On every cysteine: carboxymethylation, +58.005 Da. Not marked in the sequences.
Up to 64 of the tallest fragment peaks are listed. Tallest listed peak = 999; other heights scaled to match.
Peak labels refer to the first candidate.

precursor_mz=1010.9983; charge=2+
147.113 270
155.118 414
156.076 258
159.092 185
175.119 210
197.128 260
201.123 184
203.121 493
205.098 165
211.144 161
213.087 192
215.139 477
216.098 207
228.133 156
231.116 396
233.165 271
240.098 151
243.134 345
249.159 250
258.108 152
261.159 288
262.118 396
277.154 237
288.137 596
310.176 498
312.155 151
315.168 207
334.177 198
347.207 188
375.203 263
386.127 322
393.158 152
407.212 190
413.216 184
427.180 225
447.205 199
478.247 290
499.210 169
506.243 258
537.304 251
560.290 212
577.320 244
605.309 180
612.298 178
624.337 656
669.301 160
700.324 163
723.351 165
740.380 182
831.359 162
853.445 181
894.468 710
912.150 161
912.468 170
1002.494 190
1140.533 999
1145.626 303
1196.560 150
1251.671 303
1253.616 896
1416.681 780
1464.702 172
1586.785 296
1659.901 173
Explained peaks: y1 = 147.113 | a2 = 203.121 | internal GF = 205.098 | internal NI = 228.133 | b2 = 231.116 | internal LY-CO = 249.159 | internal GFG = 262.118 | internal LY = 277.154 | b3 = 288.137 | y2 = 310.176 | internal SNI = 315.168 | internal GLY = 334.177 | internal GFGL = 375.203 | internal MGFG = 393.158 | y4 = 537.304 | a6 = 577.320 | b6 = 605.309 | y5 = 624.337 | y8 = 894.468 | y10 = 1140.533 | y11 = 1253.616 | y12 = 1416.681 | y14 = 1586.785
Candidates: {"VMGFGLYLMDGNVSNIYK": 0.99}
Molecular formula: C92H141N21O26S2
Bonds covered: 11 of 17
Precursor neutral mass: 2019.982 Da

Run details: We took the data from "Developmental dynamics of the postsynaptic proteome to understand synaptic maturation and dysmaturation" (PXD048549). The study's record names Callithrix jacchus and Mus musculus. The sample: health: normal; time: adult; extract: postsynaptic density fraction. Enzymatic digestion was performed using trypsin. Spectra were acquired by HCD fragmentation; the instrument was Q Exactive HF-X.